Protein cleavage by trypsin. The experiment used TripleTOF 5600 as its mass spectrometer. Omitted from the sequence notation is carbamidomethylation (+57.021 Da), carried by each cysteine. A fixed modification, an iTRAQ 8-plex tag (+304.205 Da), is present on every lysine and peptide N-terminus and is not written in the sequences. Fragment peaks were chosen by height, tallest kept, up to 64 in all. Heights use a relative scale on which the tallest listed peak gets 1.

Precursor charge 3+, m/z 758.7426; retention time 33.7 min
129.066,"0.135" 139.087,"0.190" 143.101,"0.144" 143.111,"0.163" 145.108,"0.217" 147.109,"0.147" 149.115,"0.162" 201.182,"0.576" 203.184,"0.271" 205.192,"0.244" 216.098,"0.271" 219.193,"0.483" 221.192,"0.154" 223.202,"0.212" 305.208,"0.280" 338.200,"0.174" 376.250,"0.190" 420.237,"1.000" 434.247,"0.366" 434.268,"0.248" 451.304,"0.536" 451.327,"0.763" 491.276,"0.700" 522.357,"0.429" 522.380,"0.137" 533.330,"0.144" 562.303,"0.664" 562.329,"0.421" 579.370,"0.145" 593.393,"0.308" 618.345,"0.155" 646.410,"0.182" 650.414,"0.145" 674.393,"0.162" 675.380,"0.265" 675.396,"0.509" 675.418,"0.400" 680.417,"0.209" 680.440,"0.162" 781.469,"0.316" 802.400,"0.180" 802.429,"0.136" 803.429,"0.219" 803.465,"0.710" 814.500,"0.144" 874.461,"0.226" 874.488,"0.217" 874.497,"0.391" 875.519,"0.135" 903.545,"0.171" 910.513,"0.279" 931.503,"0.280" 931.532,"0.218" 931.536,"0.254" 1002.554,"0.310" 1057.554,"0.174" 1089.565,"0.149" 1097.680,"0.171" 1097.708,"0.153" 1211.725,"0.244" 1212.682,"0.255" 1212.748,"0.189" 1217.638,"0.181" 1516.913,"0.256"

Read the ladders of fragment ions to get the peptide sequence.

Precursor m/z = 758.7426, charge = 3+, neutral mass = 2273.206 Da.

y series (read from the C-terminus; start 19.018, water plus a proton):
y1 451.327: +432.309 = K(+304.21)
y2 522.357: +71.030 = A
y3 593.393: +71.036 = A
y4 680.417: +87.024 = S
y5 781.469: +101.052 = T
y6 910.513: +129.044 = E
Step from the final y ion to the whole peptide (MH+): 1363.70 = residues left unassigned

From the N-terminus, the b series, with one proton (1.007) as its origin:
b1 376.250: +375.243 = A with the terminal +304.21
b2 491.276: +115.026 = D
b3 562.303: +71.027 = A
b4 675.396: +113.093 = L/I
b5 803.465: +128.069 = Q
b6 874.497: +71.032 = A
b7 931.503: +57.006 = G
b8 1002.554: +71.051 = A
b10 1217.638: +215.084 = a gap that fits N + T, or Q + S (order open)

b 1217.638 plus y 910.513 differs from the neutral mass plus two protons by 147.07 = F

Reading, N- to C-terminus: ADALQAGA(215.084 Da)FETSAAK (unresolved stretches are given as masses). Any L could be I.

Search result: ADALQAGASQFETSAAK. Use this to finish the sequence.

- SQ: calculated 215.091, observed 215.084
Whole peptide: calculated 2273.211 Da, measured 2273.206.

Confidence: near certain, 99%
Annotated peaks: internal GAS (216.10); b1 (376.25); y1 (451.33); b2 (491.28); y2 (522.36); b3 (562.30); y3 (593.39); b4 (675.40); y4 (680.42); y5 (781.47); b5 (803.47); b6 (874.50); y6 (910.51); b7 (931.50); b8 (1002.55); b9 (1089.57); b10 (1217.64)